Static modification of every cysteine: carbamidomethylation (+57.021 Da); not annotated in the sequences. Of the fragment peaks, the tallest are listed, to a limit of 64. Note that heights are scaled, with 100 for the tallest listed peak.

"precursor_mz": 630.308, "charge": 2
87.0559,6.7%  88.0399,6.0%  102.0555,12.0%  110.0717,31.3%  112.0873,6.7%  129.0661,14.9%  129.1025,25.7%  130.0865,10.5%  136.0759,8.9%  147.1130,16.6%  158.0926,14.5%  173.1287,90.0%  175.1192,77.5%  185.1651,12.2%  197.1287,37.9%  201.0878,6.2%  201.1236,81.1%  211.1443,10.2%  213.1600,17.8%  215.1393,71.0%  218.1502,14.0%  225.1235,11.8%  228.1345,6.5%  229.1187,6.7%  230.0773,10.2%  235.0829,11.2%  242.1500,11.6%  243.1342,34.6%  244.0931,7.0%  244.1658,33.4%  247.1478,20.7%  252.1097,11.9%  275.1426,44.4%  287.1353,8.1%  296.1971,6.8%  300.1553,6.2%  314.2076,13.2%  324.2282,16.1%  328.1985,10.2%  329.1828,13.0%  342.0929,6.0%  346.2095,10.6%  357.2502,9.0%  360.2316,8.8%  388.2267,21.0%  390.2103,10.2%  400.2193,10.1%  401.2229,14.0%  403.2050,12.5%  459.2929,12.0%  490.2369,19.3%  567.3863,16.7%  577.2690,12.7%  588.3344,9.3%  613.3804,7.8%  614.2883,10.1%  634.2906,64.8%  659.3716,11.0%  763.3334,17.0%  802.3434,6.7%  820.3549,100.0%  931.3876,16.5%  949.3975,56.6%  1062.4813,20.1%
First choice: EIDNEAEIQAK
Reliability: 99%
Molecular formula: C52H86N14O22 | Calculated mass: 1258.6041 Da | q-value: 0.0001
Peak identities:
y1 147.1130
y2 218.1502
y3 346.2095
y4 459.2929
y5 588.3344
y6 659.3716
b2 243.1342
y1-H2O 129.1025
y1-NH3 130.0865
y2-NH3 201.1236
y3-H2O 328.1985
y3-NH3 329.1828
b2-H2O 225.1235
a1 102.0555
a2 215.1393
imm N 87.0559
imm D 88.0399

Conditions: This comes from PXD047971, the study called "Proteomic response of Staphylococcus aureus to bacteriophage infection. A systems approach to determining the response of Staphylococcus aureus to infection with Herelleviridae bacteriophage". Derived from Staphylococcus aureus. Sample details: strain: SA191REV (sequence type 239); material: cells; medium: LB. Protein digestion was performed with trypsin. Spectrometer: Q Exactive HF.